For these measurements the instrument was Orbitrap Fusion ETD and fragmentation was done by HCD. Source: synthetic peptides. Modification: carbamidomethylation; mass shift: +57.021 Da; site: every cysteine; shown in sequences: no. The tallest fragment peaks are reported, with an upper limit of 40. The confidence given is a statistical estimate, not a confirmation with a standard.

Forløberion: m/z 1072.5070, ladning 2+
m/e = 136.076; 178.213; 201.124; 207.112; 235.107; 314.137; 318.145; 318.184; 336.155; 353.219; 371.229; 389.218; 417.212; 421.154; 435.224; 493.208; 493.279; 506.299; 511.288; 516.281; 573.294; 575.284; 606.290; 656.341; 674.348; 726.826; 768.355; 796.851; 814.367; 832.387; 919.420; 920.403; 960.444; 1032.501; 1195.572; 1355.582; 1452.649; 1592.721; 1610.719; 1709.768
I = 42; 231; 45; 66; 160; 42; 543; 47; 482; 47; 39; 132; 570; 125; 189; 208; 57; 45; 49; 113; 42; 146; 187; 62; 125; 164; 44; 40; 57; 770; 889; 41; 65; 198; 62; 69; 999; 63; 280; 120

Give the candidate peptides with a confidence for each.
{"AYTVVGTPCYISPELCEGK": "near certain"}

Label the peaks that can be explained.
Y immonium at 136.076; int TV at 201.124; a2+ at 207.112; b2+ at 235.107; int SPE at 314.137; b3-H2O+ at 318.145; b3+ at 336.155; b4-H2O+ at 417.212; int PCY at 421.154; b4+ at 435.224; y4+ at 493.208; b5-H2O+ at 516.281; y5+ at 606.290; b7-H2O+ at 674.348; y12++ at 726.826; y14-H2O++ at 796.851; y7+ at 832.387; y8+ at 919.420; y9+ at 1032.501; y10+ at 1195.572; y12+ at 1452.649; y14-H2O+ at 1592.721; y14+ at 1610.719

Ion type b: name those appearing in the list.
b2, b3 and b4.